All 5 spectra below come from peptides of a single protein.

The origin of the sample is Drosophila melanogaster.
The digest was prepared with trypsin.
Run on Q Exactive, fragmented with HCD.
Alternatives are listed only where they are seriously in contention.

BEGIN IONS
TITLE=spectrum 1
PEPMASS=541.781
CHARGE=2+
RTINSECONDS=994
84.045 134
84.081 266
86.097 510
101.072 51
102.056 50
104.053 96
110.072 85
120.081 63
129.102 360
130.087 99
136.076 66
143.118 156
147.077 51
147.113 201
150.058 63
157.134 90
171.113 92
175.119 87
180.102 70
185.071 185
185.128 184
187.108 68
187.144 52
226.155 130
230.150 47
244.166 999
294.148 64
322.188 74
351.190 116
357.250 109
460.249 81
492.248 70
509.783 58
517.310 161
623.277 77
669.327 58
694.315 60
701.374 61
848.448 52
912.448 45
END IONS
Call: VADKDFLM(ox)K
Certainty: 0.99
Fragment ions: K-NH3 immonium (84.08), L/I immonium (86.10), M immonium (104.05), F immonium (120.08), y1-H2O (129.10), y1-NH3 (130.09), a2 (143.12), y1 (147.11), b2 (171.11), y2-CH4SO (230.15), y2 (294.15), y8-CH4SO++ (460.25), y8++ (492.25), prec-CH4SO++ (509.78), y5 (669.33), y7-CH4SO (848.45), y7 (912.45)

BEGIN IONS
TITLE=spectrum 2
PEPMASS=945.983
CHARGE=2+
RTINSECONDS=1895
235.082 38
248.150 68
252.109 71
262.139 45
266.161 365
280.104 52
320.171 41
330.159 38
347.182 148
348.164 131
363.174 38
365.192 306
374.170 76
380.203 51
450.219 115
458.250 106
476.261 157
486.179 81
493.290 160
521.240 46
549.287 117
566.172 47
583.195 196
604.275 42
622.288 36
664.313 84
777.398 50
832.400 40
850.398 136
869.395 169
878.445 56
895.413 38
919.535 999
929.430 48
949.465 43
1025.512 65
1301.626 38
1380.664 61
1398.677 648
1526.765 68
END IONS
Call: LNHKPFEFTLDVTSDK
Certainty: 0.99
Fragment ions: int(NH) (252.11), y2 (262.14), int(HK) (266.16), b3-H2O (347.18), b3-NH3 (348.16), b3 (365.19), int(PFE) (374.17), int(NHK) (380.20), y4 (450.22), b4-NH3 (476.26), b4 (493.29), int(PFEF) (521.24), y5 (549.29), int(PFEFT) (622.29), y6 (664.31), y7 (777.40), y8 (878.45), y9 (1025.51), y11 (1301.63), y12-H2O (1380.66), y12 (1398.68), y13 (1526.77)

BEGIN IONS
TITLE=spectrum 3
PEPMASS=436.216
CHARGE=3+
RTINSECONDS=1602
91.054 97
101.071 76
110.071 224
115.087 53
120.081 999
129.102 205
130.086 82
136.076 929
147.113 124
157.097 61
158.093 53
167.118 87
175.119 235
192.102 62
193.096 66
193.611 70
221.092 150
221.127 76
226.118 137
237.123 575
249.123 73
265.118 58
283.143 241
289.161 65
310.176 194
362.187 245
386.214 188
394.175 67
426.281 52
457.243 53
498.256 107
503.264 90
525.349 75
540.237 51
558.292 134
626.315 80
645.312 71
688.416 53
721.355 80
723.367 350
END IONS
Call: TYYGVPQWHR
Certainty: 0.99
Fragment ions: Q immonium (101.07), H immonium (110.07), int(GV-CO) (129.10), Y immonium (136.08), int(GV) (157.10), y1-NH3 (158.09), y1 (175.12), int(YG-CO) (193.10), int(YG) (221.09), int(PQ) (226.12), a2 (237.12), b2 (265.12), y5++ (362.19), y3 (498.26), y4 (626.32), y5 (723.37)

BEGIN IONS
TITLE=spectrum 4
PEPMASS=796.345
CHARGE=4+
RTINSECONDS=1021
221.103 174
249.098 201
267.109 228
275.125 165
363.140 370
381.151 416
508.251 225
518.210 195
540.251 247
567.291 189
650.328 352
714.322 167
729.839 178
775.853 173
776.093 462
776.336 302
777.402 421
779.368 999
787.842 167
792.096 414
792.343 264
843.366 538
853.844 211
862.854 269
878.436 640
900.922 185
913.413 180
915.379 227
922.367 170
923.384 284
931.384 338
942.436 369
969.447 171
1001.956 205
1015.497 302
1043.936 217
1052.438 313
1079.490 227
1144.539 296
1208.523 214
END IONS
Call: ENHHSFYHEHNYEHIEHVEM(ox)YTQR
Certainty: 0.99
Fragment ions: int(HE-H2O) (249.10), int(HE) (267.11), int(HH) (275.13), b3-H2O (363.14), b3 (381.15), y8-CH4SO++ (508.25), b4 (518.21), y8++ (540.25), y4 (567.29), y5-CH4SO (650.33), y5 (714.32), y11++ (729.84), y6-CH4SO (779.37), prec-NH3++++ (792.10), prec-NH3++++ M+1 (792.34), y6 (843.37), b13-H2O++ (853.84), b13++ (862.85), y7-CH4SO (878.44), b7 (915.38), b14-H2O++ (922.37), b14++ (931.38), y7 (942.44), y8-CH4SO (1015.50), b16-NH3++ (1043.94), b8 (1052.44), y8 (1079.49), y9-CH4SO (1144.54), y9 (1208.52)

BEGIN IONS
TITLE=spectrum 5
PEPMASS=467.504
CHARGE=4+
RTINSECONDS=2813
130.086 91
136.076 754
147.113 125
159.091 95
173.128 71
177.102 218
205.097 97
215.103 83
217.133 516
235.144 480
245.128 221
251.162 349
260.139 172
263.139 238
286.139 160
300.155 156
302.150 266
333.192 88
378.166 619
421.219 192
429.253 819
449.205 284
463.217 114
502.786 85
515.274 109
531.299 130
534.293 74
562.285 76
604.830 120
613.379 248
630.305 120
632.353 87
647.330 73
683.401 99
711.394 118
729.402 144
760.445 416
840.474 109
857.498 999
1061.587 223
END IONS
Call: YVDALPFGFPFNRPVK
Certainty: 0.99
Fragment ions: y1-NH3 (130.09), Y immonium (136.08), y1 (147.11), int(FG-CO) (177.10), int(FG) (205.10), int(VD) (215.10), a2 (235.14), b2-H2O (245.13), b2 (263.14), int(VDA) (286.14), int(DAL) (300.16), int(PFG) (302.15), b3 (378.17), y7++ (429.25), b4 (449.21), y8++ (502.79), int(PFNR) (515.27), y9++ (531.30), a5 (534.29), b5 (562.29), y10++ (604.83), y5 (613.38), int(PFNRPV) (711.39), y6 (760.45), y7-NH3 (840.47), y7 (857.50), y9 (1061.59)

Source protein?
Larval serum protein 2 (Lsp2, Q24388).

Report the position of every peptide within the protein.
VADKDFLMK (28-36), TYYGVPQWHR (301-310), ENHHSFYHEHNYEHIEHVEMYTQR (311-334), LNHKPFEFTLDVTSDK (502-517), YVDALPFGFPFNRPVK (659-674).

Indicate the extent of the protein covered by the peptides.
That is 75 of 701 residues, so 11%.